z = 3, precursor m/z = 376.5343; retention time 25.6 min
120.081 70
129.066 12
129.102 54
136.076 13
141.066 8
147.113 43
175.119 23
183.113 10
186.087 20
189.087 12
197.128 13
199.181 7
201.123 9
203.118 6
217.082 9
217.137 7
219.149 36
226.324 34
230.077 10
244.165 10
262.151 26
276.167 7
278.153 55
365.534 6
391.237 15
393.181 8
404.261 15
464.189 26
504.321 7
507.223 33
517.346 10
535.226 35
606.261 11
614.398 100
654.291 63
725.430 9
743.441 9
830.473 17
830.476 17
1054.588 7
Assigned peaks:
m/z 129.10: y1-H2O+
m/z 147.11: y1+
m/z 278.15: y2+
m/z 391.24: y3+
m/z 464.19: b4-H2O+
m/z 504.32: y4+
m/z 535.23: b5-H2O+
m/z 606.26: b6-H2O+
Potential peptides: {"ETHNAAIIMK": "highly likely"}
Calculated monoisotopic mass: 1126.5805 Da; Matched intensity: 28%; Protein match: Glia maturation factor beta (Gmfb, Q63228); Location: 26-35; Precursor neutral mass: 1126.581 Da; Order not fixed by the main ion series: E1-A6
Probably co-isolated: GQISEPLKTR [z=3] - y1+ 175.12, b2+ 186.09, y2+ 276.17, y3+ 404.26, y4+ 517.35, y5+ 614.40, y6+ 743.44, y7+ 830.47

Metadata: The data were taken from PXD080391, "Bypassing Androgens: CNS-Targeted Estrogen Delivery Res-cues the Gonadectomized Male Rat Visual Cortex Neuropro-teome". The sample was obtained from Rattus norvegicus. The study asks how androgen deprivation by orchiectomy changes the visual cortex proteome of male Brown Norway rats. It also tests whether brain-targeted estradiol delivery from DHED prodrug eye drops reverses these changes. The discovery comparison is intact (naive) versus orchiectomized rats, n=5 each; a second set compares orchiectomized rats given DHED or vehicle eye drops for 21 days. Recorded for this sample: strain: Brown Norway; material: visual cortex; treatment: orchiectomy. Protease used: trypsin. Which instrument? Orbitrap Exploris 480.